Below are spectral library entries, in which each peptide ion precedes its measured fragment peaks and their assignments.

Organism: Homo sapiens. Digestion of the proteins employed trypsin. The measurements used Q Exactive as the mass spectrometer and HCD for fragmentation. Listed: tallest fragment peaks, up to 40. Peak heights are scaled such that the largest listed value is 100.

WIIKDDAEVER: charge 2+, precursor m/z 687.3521
110.071(44)
120.080(10)
129.102(82)
130.065(12)
130.086(13)
136.075(100)
141.102(14)
147.112(16)
159.091(22) imm. W
175.118(38) y1
187.086(12)
200.143(13)
201.122(16)
202.085(18)
220.095(9)
240.159(15)
247.107(40)
255.148(20)
258.144(12)
265.117(82)
272.175(60) a2
275.102(11)
293.113(14)
300.169(18) b2
387.186(13)
453.270(10)
517.296(23)
590.321(64)
590.652(48)
590.986(20)
603.307(19) y5
630.379(24)
718.335(16) y6
772.390(10)
816.475(20)
833.360(31) y7
884.975(64)
961.454(31) y8
979.526(11)
1074.534(29) y9
ID confidence: 0.99

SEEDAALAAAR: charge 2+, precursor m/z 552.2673
110.071(76)
115.021(77)
126.055(27)
129.102(97)
130.086(27)
136.075(78)
142.032(35)
147.112(35)
154.049(19)
158.092(18) y1-NH3
160.042(65)
171.076(25)
175.118(72) y1
189.086(96) a2
195.075(17)
212.102(35)
217.081(94) b2
240.158(29)
251.050(21)
283.138(20)
317.192(19) y3
346.122(17) b3
388.229(55) y4
501.313(54) y5
526.243(22)
543.252(41)
544.271(18)
546.297(32)
546.616(29)
546.945(16)
572.352(59) y6
589.329(24)
643.387(46) y7
685.368(27)
709.362(45)
758.412(55) y8
822.446(27)
835.454(19)
853.462(100)
887.453(81) y9
ID confidence: 0.99